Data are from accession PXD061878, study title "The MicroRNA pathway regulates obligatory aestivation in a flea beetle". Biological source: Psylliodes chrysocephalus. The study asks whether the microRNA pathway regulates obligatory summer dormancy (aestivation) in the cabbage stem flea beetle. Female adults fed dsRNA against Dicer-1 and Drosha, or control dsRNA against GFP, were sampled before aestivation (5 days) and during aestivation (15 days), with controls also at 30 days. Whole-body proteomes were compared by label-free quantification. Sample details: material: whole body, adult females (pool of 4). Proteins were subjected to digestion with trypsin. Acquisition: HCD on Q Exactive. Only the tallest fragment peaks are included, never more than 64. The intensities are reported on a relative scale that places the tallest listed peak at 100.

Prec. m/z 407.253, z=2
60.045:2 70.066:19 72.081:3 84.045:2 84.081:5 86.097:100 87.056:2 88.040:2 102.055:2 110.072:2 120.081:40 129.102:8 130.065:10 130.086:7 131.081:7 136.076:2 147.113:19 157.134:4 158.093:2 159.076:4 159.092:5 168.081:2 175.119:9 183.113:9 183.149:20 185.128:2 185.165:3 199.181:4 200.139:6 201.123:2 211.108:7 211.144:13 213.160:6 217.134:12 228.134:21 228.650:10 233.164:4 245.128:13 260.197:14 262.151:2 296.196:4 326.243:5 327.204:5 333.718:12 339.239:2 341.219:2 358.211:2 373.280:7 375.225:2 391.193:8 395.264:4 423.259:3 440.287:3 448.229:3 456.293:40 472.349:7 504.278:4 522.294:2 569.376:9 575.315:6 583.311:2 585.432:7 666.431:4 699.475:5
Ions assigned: {"70.066": "imm P", "86.097": "imm L/I", "120.081": "imm F", "157.134": "int. AI-CO", "158.093": "y1-NH3", "175.119": "y1", "183.149": "int. PL-CO", "185.128": "int. AI", "211.144": "int. PL", "217.134": "a2", "228.650": "y4++", "245.128": "b2", "333.718": "y6++", "358.211": "b3", "395.264": "int. LPAI", "456.293": "y4", "569.376": "y5", "666.431": "y6"}
First choice: FPLPAIR - 0.75; else anything else - 0.25
Precursor neutral mass: 812.491 Da